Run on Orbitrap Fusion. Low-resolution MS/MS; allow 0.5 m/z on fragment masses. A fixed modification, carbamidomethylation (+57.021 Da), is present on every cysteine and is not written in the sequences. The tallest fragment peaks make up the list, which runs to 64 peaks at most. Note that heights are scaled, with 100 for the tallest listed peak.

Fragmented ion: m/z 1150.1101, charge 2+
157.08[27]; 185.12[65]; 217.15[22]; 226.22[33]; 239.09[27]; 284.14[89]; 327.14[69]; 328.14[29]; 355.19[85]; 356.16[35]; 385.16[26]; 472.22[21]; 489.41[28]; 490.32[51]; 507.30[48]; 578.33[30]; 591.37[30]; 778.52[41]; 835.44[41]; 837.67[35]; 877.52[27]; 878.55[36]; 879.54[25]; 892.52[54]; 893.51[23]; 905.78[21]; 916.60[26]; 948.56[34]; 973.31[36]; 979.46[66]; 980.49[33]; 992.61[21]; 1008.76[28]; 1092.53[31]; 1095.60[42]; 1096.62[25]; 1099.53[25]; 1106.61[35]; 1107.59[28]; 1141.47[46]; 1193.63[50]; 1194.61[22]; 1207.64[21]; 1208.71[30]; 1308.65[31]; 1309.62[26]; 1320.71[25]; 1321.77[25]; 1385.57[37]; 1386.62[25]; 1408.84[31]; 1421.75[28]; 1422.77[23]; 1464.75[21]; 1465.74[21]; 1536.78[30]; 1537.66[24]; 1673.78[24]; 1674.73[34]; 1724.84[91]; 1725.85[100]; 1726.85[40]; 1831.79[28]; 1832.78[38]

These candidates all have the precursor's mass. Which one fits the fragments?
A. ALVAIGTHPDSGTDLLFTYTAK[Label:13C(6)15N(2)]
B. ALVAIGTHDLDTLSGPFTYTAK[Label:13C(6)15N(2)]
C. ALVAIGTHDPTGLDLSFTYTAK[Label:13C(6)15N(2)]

B.

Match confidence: secure
Ions assigned:
ion	m/z
a2	157.08
b2	185.12
y2	226.22
b3	284.14
y3	327.14
b4	355.19
y4-H2O	472.22
y4	490.32
b6-H2O	507.30
y5	591.37
y7	835.44
y15(2+)	837.67
b9	878.55
b9 isotope	879.54
y8	892.52
y8 isotope	893.51
y17(2+)	916.60
y18(2+)	973.31
y9	979.46
y9 isotope	980.49
y19(2+)	1008.76
y10	1092.53
b11	1106.61
b11 isotope	1107.59
parent-H2O(2+)	1141.47
y11	1193.63
y11 isotope	1194.61
b12	1207.64
y12	1308.65
y12 isotope	1309.62
b13	1320.71
b13 isotope	1321.77
y13	1421.75
y13 isotope	1422.77
b15	1464.75
b15 isotope	1465.74
y14	1536.78
y14 isotope	1537.66
y15	1673.78
y17	1831.79
y17 isotope	1832.78